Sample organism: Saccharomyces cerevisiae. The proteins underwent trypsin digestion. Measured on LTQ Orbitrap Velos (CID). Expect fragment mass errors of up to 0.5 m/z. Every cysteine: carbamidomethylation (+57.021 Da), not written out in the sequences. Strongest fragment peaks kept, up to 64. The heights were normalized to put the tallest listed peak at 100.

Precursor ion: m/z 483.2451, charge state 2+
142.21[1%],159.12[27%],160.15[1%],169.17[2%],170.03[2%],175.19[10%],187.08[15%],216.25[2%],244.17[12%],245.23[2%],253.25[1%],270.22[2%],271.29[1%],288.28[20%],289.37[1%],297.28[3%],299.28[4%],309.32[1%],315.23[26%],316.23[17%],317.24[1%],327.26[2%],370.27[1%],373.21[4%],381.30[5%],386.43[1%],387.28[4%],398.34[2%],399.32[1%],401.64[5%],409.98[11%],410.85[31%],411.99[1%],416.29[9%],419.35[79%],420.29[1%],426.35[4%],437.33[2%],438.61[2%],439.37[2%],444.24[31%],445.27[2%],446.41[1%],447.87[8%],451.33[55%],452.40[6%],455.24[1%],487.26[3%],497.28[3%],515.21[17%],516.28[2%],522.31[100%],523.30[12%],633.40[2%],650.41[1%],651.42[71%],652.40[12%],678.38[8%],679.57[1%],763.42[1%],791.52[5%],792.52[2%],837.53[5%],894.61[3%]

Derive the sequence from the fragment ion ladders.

With m/z 483.2451 and charge 2+, the precursor has a neutral mass of 964.476 Da.

Starting from water plus a proton (19.018), the y series reads from the C-terminus:
y1 175.19: +156.17 = R
y2 288.28: +113.09 = L/I
y3 451.33: +163.05 = Y
y4 522.31: +70.98 = A
y5 651.42: +129.11 = E
y6 837.53: +186.11 = W
y7 894.61: +57.08 = G
MH+ exceeds the last y ion by 70.87, corresponding to A

Stepping through the b ions from the N-terminus, beginning from a proton (1.007):
b? 315.23: +314.22 = perhaps K/Q + W (order unknown)
b? 444.24: +129.01 = E
b? 515.21: +70.97 = A
b? 678.38: +163.17 = Y
b? 791.52: +113.14 = L/I
How far from the last b ion to MH+ minus water? 155.95 = R

Answer: the peptide is AGWEAYLR, with calculated mass 964.477 Da. Caveat: nothing in these steps tells L from I.

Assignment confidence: 99%
Ions assigned: 175.19 [y1] | 288.28 [y2] | 451.33 [y3] | 522.31 [y4] | 651.42 [y5] | 837.53 [y6] | 419.35 [y6++] | 894.61 [y7] | 447.87 [y7++] | 315.23 [b3] | 444.24 [b4] | 515.21 [b5] | 678.38 [b6] | 791.52 [b7] | 270.22 [y2-H2O] | 633.40 [y5-H2O] | 297.28 [b3-H2O] | 426.35 [b4-H2O] | 497.28 [b5-H2O] | 416.29 [a4] | 487.26 [a5] | 159.12 [immonium W] | 445.27 [b4 M+1] | 452.40 [y3 M+1] | 516.28 [b5 M+1] | 523.30 [y4 M+1] | 652.40 [y5 M+1] | 679.57 [b6 M+1] | 792.52 [b7 M+1]